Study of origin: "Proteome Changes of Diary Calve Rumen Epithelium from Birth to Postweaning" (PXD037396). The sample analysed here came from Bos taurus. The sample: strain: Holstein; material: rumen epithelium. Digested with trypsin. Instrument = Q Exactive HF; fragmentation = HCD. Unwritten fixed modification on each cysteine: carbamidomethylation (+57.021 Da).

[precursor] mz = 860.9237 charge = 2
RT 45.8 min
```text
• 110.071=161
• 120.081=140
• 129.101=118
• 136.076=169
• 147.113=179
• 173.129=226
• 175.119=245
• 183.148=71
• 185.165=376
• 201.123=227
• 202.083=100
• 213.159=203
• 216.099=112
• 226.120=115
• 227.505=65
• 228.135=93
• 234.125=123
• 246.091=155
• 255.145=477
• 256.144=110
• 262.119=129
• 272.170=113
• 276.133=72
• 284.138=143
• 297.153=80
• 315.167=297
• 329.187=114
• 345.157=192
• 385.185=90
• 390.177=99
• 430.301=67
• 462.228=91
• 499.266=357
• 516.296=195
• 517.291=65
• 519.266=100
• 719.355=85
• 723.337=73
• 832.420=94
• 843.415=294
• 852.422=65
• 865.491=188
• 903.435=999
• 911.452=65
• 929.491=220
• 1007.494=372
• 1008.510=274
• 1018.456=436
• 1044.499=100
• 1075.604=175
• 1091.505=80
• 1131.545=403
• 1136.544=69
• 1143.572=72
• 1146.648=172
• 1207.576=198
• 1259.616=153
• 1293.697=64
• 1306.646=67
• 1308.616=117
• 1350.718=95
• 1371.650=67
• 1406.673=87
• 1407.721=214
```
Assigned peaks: y1 (175.12) | y4 (519.27) | y8 (903.44) | y9 (1018.46) | y10 (1131.55) | y11 (1259.62) | y12 (1406.67) | b2 (201.12) | b3 (315.17) | b4 (462.23) | b3-H2O (297.15) | a2 (173.13) | int(CAL) (345.16) | int(NFQ) (390.18) | immonium F (120.08)
Peptide: SLNFQIDPATDCALR
How sure: 99%
Mods: only the fixed ones
Elemental formula: C73H117N21O25S
Theoretical neutral mass: 1719.8250 Da
Error: +4.5 ppm
Cleavages seen: 8 of 14
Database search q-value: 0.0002
Protein's organism: Bos taurus
Stretches of unproven order: S1-L2, P8-D11, C12-L14
Further peaks fit a co-eluting peptide: NSLGGFASTQDTIVALK/2 at m/z 861.46, with y1 (147.11) | b2 (202.08) | y4 (430.30) | y10 (1075.60) | y12 (1293.70) | y13 (1350.72)